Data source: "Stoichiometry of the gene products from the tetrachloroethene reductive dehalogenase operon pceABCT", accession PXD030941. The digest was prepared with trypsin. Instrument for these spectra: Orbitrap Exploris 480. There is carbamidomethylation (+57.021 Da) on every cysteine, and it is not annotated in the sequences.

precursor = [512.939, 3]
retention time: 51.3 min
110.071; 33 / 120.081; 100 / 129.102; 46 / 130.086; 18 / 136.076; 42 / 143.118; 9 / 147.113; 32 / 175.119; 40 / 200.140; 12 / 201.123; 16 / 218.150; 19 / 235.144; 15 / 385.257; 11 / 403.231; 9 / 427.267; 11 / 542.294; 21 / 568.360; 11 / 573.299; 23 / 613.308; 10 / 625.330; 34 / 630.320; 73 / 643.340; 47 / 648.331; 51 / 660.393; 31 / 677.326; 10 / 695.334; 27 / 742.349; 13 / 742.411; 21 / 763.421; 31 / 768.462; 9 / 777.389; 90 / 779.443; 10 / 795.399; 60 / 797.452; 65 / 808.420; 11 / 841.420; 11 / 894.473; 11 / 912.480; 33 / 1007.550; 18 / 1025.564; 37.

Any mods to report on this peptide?
No, nothing to report.

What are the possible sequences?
{"KANIDTVFGSTLDR": "99%"}

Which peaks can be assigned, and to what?
120.081 [imm F], 175.119 [y(1)], 200.140 [b(2)], 201.123 [int TV], 403.231 [y(3)], 427.267 [b(4)], 542.294 [b(5)], 573.299 [y(5)-H2O], 625.330 [b(6)-H2O], 630.320 [y(6)-H2O], 643.340 [b(6)], 648.331 [y(6)], 742.411 [b(7)], 777.389 [y(7)-H2O], 795.399 [y(7)], 894.473 [y(8)]

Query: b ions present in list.
b2, b4, b5, b6 and b7.

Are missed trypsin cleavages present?
Missed cleavages: 1; C-terminal to K1.

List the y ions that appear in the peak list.
y1, y3, y6, y7 and y8.

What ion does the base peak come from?
m/z 120.081, ion imm F, the immonium ion of phenylalanine.